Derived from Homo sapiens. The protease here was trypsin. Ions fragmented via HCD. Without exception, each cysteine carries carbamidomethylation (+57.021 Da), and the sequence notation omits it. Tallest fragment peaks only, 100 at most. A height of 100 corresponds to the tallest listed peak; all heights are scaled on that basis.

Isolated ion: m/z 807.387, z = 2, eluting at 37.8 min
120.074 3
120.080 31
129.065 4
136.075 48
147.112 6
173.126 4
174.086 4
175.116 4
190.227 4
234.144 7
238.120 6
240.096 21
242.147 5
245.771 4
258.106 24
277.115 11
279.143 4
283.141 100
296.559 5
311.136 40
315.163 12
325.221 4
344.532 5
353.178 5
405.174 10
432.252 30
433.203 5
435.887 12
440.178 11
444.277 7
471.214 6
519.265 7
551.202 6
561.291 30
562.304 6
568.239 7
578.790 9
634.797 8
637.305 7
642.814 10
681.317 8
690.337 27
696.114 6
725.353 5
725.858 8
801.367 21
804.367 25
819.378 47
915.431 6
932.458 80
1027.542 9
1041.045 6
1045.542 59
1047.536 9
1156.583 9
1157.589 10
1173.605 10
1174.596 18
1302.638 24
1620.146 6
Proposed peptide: YFEQLLEEEREK via the M+1 peak
Estimated confidence: probable, 90%
Elemental formula: C72H109N17O25
Intensity explained: 78%
Bonds covered: 10 of 11
Taxon: Homo sapiens
Precursor neutral mass: 1612.759 Da (M+1 peak)
Order not fixed by the main ion series: R10-E11
Annotation: {"imm F": 120.08, "imm Y": 136.08, "y1": 147.11, "int. EQ-H2O": 240.10, "int. QL": 242.15, "int. EQ": 258.11, "int. FE": 277.12, "a2": 283.14, "b2": 311.14, "int. FEQ": 405.17, "y3": 432.25, "b3": 440.18, "b4-NH3": 551.20, "y4": 561.29, "b4": 568.24, "y9-NH3²⁺": 578.79, "y10-H2O²⁺": 642.81, "b5": 681.32, "y5": 690.34, "y11²⁺": 725.35, "y11²⁺ M+1": 725.86, "y6-H2O": 801.37, "y6": 819.38, "y7-NH3": 915.43, "y7": 932.46, "y8-H2O": 1027.54, "y8": 1045.54, "y9-NH3": 1156.58, "y9-NH3 M+1": 1157.59, "y9": 1173.61, "y10": 1302.64}